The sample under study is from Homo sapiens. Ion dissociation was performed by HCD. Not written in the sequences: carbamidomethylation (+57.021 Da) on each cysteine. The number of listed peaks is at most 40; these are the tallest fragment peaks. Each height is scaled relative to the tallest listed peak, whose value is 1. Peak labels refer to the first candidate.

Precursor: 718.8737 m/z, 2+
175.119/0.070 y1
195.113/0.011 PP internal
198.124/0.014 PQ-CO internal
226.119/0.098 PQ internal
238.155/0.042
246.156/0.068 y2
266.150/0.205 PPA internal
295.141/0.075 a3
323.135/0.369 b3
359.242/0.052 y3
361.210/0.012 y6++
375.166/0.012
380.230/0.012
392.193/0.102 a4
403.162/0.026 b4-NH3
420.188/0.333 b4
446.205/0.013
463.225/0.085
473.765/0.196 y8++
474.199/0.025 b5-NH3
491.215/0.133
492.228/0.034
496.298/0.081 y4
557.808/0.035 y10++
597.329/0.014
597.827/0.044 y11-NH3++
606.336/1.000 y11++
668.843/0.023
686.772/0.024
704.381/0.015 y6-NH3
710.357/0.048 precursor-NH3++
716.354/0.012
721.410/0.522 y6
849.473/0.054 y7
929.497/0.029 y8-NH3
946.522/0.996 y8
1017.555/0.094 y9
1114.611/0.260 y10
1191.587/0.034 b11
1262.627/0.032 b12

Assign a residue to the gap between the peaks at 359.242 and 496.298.
For a gap of 137.056, the match is histidine (H), with residue mass 137.059.

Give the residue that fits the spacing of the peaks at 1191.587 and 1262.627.
Gap 71.040: alanine (A), residue mass 71.037.

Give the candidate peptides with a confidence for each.
[-17.0265]-QNPPAPQPQHLAR (almost certain)

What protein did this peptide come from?
Cleavage stimulation factor subunit 2 tau variant (CSTF2T, Q9H0L4), residues 232 to 244.

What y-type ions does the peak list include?
y1, y2, y3, y4, y6, y7, y8, y9, y10 and y11.